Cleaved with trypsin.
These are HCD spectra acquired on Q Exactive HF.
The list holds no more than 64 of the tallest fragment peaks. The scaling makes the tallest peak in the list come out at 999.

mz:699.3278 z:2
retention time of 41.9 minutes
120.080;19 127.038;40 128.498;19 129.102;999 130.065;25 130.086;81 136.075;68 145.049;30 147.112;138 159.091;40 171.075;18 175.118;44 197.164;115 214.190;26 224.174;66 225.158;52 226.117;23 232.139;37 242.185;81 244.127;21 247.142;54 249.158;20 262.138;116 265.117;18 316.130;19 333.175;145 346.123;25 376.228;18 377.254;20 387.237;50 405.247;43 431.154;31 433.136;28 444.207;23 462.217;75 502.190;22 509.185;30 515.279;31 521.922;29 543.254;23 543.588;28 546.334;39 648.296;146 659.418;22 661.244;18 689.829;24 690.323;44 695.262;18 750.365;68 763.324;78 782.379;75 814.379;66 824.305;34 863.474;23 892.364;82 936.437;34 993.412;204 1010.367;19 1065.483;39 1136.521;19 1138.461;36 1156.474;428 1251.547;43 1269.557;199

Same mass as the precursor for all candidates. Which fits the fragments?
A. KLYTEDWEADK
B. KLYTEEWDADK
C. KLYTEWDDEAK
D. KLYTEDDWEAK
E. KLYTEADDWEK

Answer A: KLYTEDWEADK.

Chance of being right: 0.99
Fragment assignments: 129.102 y1-H2O | 130.086 y1-NH3 | 136.075 immonium Y | 147.112 y1 | 159.091 immonium W | 214.190 a2 | 224.174 b2-H2O | 225.158 b2-NH3 | 242.185 b2 | 244.127 y2-H2O | 262.138 y2 | 265.117 YT internal | 316.130 WE internal | 333.175 y3 | 346.123 TED internal | 377.254 a3 | 387.237 b3-H2O | 405.247 b3 | 431.154 EDW internal | 444.207 y4-H2O | 462.217 y4 | 502.190 DWEA internal | 509.185 YTED internal | 648.296 y5 | 690.323 prec-H2O^2 | 750.365 b6 | 763.324 y6 | 892.364 y7 | 936.437 b7 | 993.412 y8 | 1065.483 b8 | 1136.521 b9 | 1138.461 y9-H2O | 1156.474 y9 | 1251.547 b10 | 1269.557 y10